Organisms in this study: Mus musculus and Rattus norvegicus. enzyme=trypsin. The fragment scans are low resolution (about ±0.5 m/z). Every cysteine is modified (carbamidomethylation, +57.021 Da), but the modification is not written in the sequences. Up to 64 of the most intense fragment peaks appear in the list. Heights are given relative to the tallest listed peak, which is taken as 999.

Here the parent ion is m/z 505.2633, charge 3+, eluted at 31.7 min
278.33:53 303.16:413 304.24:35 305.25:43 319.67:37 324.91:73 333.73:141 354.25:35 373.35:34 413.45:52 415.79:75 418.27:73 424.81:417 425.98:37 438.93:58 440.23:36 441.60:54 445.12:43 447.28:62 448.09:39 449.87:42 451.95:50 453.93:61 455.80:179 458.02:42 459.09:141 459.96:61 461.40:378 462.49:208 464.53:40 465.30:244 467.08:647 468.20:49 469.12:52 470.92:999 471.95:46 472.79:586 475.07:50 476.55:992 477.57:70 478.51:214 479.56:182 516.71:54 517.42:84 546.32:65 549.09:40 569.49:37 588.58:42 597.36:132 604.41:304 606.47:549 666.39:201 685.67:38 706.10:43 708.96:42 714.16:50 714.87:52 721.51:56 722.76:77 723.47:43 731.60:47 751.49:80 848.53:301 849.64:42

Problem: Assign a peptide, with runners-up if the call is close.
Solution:
- PKQQPSPFSVDQR	99%

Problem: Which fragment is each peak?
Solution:
- y2, 303.16
- b6^2+, 333.73
- b3, 354.25
- y3, 418.27
- y7^2+, 424.81
- b8^2+, 455.80
- b4-17, 465.30
- y4, 517.42
- b11-18^2+, 597.36
- y5, 604.41
- b11^2+, 606.47
- b6, 666.39
- y12^2+, 708.96
- y6, 751.49
- y7, 848.53
- y7 M+1, 849.64

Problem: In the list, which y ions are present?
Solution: y2, y3, y4, y5, y6, y7 and y12.

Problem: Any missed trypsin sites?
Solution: Cleavage was missed after K2, for a total of 1.

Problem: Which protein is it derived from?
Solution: Neuroligin-1 (Nlgn1, Q99K10, Mus musculus), residues 678 to 690 (other genes whose proteins hold it: 1).